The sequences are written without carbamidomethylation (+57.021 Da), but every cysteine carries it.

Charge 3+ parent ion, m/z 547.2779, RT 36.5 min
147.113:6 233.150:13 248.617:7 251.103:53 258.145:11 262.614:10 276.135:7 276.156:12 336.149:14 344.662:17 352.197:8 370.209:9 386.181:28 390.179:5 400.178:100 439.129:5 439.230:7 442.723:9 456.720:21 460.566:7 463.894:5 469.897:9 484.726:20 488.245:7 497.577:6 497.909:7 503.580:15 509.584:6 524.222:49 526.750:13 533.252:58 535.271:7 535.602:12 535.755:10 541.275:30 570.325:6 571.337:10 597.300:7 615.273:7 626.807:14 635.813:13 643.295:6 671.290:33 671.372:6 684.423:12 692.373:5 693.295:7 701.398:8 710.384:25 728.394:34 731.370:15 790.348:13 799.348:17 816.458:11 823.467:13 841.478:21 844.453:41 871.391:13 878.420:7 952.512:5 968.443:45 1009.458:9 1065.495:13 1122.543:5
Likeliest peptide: DRDHFQLGTLSHTL
Assignment confidence: very high
Alternatives: n/a
Theoretical neutral mass: 1638.8114 Da
Error: +0.3 ppm
Intensity explained: 47%
Bond coverage: 8 of 13
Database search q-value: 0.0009
Precursor neutral mass: 1638.812 Da
Labelled peaks:
- y2, 233.150
- y3, 370.209
- y5, 570.325
- y6, 671.372
- y7, 728.394
- y8, 841.478
- b4, 524.222
- b4^2, 262.614
- b5, 671.290
- b5^2, 336.149
- b6, 799.348
- b6^2, 400.178
- b7^2, 456.720
- b9^2, 535.755
- b11^2, 635.813
- y3-H2O, 352.197
- y4-H2O, 439.230
- y7-H2O, 710.384
- y8-H2O, 823.467
- y9-NH3, 952.512
- b9-H2O^2, 526.750
- b11-H2O^2, 626.807
- a5, 643.295
- parent-H2O^3, 541.275
- internal FQ, 276.135

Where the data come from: Organisms in this study: Homo sapiens and Mus musculus. The protease here was trypsin. Recorded with HCD fragmentation (instrument: Orbitrap Fusion Lumos).